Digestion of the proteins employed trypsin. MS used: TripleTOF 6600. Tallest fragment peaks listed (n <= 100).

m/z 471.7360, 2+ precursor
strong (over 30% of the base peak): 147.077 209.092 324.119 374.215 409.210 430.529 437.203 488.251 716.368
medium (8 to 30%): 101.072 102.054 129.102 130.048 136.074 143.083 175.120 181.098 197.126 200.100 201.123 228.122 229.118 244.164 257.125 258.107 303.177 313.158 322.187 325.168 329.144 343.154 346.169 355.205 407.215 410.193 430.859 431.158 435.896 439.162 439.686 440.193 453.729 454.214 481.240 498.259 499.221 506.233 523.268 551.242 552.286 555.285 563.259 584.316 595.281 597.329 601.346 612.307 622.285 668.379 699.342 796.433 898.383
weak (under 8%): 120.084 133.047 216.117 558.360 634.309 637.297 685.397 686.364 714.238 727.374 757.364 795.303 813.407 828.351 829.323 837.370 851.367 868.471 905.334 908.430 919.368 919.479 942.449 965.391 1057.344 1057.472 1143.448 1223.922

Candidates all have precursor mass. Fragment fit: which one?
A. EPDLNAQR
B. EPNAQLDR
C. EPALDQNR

A fits best. The b and y ions that match come to 8 for A, 4 for B and 4 for C.

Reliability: secure, 99%
Fragment annotation: 101.072 [Q immonium]; 102.054 [a1]; 175.120 [y1]; 209.092 [b2-H2O]; 303.177 [y2]; 324.119 [b3-H2O]; 374.215 [y3]; 407.215 [y7++]; 437.203 [b4-H2O]; 488.251 [y4]; 551.242 [b5-H2O]; 584.316 [y5-NH3]; 601.346 [y5]; 622.285 [b6-H2O]; 699.342 [y6-NH3]; 716.368 [y6]; 813.407 [y7]